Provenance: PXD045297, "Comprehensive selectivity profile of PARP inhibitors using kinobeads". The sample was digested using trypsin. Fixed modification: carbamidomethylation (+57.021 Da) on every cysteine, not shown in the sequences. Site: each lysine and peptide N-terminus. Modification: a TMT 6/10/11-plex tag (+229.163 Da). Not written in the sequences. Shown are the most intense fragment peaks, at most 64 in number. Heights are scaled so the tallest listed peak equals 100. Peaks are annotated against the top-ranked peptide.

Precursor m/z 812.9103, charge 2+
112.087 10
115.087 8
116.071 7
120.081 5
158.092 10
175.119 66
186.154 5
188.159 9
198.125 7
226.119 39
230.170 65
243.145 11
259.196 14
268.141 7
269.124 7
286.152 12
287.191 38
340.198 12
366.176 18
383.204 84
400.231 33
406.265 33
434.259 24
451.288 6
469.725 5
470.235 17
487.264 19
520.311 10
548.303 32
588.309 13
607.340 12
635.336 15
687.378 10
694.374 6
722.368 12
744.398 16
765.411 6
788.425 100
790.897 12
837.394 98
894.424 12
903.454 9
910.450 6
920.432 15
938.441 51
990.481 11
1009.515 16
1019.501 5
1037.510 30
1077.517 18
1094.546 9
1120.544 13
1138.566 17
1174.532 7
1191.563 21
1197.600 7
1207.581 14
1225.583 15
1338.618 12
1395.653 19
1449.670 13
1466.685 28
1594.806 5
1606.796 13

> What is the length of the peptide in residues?
The peptide has 13 residues.

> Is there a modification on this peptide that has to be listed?
No reportable modification.

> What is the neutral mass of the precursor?
Computed: 1623.806 Da. Method: (m/z − 1.00728) × 2.

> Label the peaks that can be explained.
mz,ion
175.119,y1
400.231,y3
487.264,y4
588.309,y5
687.378,y6
788.425,y7
903.454,y8
990.481,y9
1077.517,y10
1191.563,y11
1338.618,y12
287.191,b1
434.259,b2
548.303,b3
635.336,b4
722.368,b5
837.394,b6
938.441,b7
1037.510,b8
1138.566,b9
1225.583,b10
158.092,y1-17
286.152,y2-17
383.204,y3-17
470.235,y4-17
1174.532,y11-17
920.432,b7-18
1019.501,b8-18
1120.544,b9-18
1207.581,b10-18
259.196,a1
406.265,a2
520.311,a3
607.340,a4
694.374,a5
910.450,a7
1009.515,a8
1197.600,a10
198.125,internal PQ-28
226.119,internal PQ
112.087,Imm-R-17
120.081,Imm-F
230.170,tag ion

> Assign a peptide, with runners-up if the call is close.
GFNSSDTVTSPQR, 99%

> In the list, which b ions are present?
b1, b2, b3, b4, b5, b6, b7, b8, b9 and b10.

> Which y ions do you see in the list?
y1, y3, y4, y5, y6, y7, y8, y9, y10, y11 and y12.

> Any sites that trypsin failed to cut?
Zero missed sites.